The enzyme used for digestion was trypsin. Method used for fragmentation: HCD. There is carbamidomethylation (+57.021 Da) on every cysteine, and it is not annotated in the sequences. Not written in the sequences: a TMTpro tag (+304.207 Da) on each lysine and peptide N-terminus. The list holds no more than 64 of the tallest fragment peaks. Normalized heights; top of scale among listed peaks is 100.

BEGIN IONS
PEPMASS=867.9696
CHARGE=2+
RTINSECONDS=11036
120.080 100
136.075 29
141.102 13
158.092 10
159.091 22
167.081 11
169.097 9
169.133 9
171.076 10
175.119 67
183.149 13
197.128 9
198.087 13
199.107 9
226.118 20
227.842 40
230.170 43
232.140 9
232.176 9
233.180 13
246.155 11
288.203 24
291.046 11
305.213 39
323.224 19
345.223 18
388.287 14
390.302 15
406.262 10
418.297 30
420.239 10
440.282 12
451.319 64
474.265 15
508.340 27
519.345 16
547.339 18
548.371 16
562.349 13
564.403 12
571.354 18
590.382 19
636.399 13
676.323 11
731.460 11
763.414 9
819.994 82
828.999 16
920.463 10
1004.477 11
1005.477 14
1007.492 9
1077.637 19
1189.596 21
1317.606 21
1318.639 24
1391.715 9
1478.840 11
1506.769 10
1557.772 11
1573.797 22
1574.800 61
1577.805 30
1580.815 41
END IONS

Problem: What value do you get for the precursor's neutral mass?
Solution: 1733.925 Da, which is the difference m/z − 1.00728 multiplied by 2.

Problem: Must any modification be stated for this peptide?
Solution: No.

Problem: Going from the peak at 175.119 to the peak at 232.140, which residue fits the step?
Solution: Taking the difference yields 57.021, in agreement with glycine (G), residue mass 57.021.

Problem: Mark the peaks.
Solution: 158.092 -> y1-NH3, 159.091 -> imm W, 175.119 -> y1, 232.140 -> y2, 305.213 -> tag ion, 345.223 -> y3, 390.302 -> a1, 418.297 -> b1, 474.265 -> y4, 519.345 -> a2, 547.339 -> b2, 590.382 -> a3, 731.460 -> b4, 1004.477 -> y9

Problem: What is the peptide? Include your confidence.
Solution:
1. LEALGTGWEELGR, 99%

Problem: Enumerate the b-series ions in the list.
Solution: b1, b2 and b4.

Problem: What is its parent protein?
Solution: Spectrin beta chain, non-erythrocytic 2 (SPTBN2, O15020), residues 1147 to 1159.

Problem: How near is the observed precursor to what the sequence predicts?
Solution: Using the theoretical m/z of 867.9709, one obtains an error of -1.5 ppm.